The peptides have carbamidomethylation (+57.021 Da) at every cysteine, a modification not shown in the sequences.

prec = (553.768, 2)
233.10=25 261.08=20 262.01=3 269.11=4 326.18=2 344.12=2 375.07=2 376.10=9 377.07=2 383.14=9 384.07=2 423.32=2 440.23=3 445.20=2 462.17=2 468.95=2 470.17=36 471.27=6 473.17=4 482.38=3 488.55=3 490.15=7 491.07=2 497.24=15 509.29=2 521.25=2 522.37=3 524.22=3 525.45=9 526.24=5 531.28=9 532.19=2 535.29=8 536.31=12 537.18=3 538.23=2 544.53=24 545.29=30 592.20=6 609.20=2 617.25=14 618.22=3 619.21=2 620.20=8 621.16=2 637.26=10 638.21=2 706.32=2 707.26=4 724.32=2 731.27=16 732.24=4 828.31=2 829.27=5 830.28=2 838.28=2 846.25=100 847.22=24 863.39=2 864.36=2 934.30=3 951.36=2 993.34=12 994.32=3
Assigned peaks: 269.11 y2 | 383.14 y3 | 470.17 y4 | 617.25 y5 | 731.27 y6 | 846.25 y7 | 993.34 y8 | 497.24 y8^2 | 261.08 b2 | 376.10 b3 | 490.15 b4 | 637.26 b5 | 724.32 b6 | 838.28 b7 | 951.36 b8 | 828.31 y7-H2O | 829.27 y7-NH3 | 473.17 b4-NH3 | 620.20 b5-NH3 | 706.32 b6-H2O | 707.26 b6-NH3 | 934.30 b8-NH3 | 233.10 a2 | 609.20 a5 | 544.53 parent-H2O^2 | 377.07 b3 13C | 384.07 y3 13C | 471.27 y4 13C | 491.07 b4 13C | 618.22 y5 13C | 621.16 b5-NH3 13C | 638.21 b5 13C | 732.24 y6 13C | 830.28 y7-NH3 13C | 847.22 y7 13C | 994.32 y8 13C
Possible sequences:
- IFDNFSNLH | very strong, 99%
PTMs: none
Theoretical neutral mass: 1105.5193 Da
Intensity explained: 75%
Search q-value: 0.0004
Neutral mass: 1105.521 Da
Termini: one end was not made by the enzyme
Stretches of unproven order: none

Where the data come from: Spectra were recorded on Orbitrap Fusion ETD using CID fragmentation. Low-resolution MS/MS; allow 0.5 m/z on fragment masses. The peptides are synthetic standards.